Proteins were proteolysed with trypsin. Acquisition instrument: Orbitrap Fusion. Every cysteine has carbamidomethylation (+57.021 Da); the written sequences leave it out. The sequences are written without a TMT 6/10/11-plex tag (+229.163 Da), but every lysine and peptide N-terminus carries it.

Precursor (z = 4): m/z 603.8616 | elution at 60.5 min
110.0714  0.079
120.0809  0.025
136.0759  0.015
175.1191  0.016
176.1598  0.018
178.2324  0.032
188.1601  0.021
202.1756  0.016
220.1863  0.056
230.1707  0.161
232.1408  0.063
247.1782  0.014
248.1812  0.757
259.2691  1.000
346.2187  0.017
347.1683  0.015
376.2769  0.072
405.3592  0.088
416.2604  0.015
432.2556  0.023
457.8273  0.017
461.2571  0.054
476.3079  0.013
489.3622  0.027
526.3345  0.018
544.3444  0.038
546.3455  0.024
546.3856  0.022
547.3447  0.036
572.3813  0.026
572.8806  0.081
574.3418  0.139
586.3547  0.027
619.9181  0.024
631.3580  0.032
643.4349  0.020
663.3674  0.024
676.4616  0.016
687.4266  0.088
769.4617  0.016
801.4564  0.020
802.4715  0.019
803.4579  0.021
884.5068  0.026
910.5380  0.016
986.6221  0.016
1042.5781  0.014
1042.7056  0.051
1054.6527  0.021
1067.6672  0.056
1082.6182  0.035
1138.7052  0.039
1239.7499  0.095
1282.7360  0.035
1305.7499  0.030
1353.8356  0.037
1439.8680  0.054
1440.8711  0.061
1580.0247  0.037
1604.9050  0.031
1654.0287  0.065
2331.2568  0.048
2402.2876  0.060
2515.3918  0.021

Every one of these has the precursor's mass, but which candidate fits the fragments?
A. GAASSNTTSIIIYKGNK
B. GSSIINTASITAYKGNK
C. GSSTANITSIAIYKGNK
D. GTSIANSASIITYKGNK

The answer is B.

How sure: fairly high, 90%
Marked peaks: y1 +K at 376.2769; y3 +GN at 547.3447; y5 +YK at 1067.6672; y6 +A at 1138.7052; y7 +T at 1239.7499; y9 +SI at 1439.8680; b3 +GSS at 461.2571; b4 +I at 574.3418; b5 +I at 687.4266; b7-18 at 884.5068; b9-18 at 1042.5781; a4 at 546.3455; imm Y at 136.0759; intact tag at 230.1707; y9 M+1 at 1440.8711